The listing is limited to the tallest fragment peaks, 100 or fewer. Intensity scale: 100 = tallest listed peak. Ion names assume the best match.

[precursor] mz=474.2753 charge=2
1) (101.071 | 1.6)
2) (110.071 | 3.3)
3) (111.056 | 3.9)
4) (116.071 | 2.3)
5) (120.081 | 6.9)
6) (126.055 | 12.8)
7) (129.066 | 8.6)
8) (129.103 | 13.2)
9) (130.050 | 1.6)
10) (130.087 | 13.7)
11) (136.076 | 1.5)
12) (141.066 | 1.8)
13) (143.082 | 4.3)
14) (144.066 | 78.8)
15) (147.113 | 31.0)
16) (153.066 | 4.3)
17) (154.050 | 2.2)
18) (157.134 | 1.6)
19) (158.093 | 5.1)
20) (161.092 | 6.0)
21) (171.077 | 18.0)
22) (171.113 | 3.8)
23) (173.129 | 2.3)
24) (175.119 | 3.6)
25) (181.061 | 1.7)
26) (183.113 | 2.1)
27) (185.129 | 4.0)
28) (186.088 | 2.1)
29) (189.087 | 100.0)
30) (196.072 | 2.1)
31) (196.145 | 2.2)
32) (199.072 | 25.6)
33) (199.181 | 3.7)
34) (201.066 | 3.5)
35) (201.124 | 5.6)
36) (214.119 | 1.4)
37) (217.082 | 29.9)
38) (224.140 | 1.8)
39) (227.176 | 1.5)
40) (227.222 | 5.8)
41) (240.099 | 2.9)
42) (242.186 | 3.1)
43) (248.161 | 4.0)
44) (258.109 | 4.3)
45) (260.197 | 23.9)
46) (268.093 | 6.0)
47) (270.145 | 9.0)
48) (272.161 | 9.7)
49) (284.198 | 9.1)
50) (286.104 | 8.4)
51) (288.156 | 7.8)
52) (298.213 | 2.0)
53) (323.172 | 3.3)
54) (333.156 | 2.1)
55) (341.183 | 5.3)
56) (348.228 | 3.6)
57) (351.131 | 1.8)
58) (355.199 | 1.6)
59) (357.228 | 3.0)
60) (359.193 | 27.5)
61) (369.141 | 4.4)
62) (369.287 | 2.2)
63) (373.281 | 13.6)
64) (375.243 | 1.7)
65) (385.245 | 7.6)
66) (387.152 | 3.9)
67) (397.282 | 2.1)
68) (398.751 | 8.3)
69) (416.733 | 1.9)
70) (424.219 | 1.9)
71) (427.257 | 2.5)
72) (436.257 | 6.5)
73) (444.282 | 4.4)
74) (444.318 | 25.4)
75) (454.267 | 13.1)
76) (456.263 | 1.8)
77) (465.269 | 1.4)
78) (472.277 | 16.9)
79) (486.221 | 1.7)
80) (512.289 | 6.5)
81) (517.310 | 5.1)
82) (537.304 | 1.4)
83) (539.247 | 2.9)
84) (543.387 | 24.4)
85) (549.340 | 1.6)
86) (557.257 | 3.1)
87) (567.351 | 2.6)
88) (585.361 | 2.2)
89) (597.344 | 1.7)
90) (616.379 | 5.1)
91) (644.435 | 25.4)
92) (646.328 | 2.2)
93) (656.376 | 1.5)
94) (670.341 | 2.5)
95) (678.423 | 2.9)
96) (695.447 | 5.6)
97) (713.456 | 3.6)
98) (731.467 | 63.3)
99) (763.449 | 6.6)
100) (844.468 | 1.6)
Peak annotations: y1 (147.113); y2 (260.197); y3 (373.281); y4 (444.318); y5 (543.387); y6 (644.435); y7 (731.467); b2 (217.082); y1-H2O (129.103); y1-NH3 (130.087); y2-H2O (242.186); y7-H2O (713.456); y7-H2O 2+ (357.228); b2-H2O (199.072); b3-H2O (286.104); b4-H2O (387.152); b5-H2O (486.221); b6-H2O (557.257); b7-H2O (670.341); a2 (189.087); parent-H2O 2+ (465.269); internal AL-CO (157.134); internal VA (171.113); internal TV-CO (173.129); internal TV-H2O (183.113); internal AL (185.129); internal LI-CO (199.181); internal TV (201.124); internal LI (227.176); internal STV-H2O (270.145); internal TVA (272.161); internal VAL (284.198); internal STV (288.156); internal ALI (298.213); internal STVA (359.193); internal TVAL (385.245); internal VALI (397.282)
Leading candidate: DTSTVALIK (secure, 99%)
Mods: none | Formula: C41H74N10O15 | Matched intensity: 61% | Bond coverage: 7 of 8 | Source protein: Im:7138535 (im:7138535, F1QHG6) | Protein positions: 4-12 | Organism: Danio rerio | Residues the ladder does not order: D1-T2

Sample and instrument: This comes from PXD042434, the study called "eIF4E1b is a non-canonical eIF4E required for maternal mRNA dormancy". In terms of species, the sample is from Danio rerio. Digestion enzyme: trypsin. The method of fragmentation was HCD.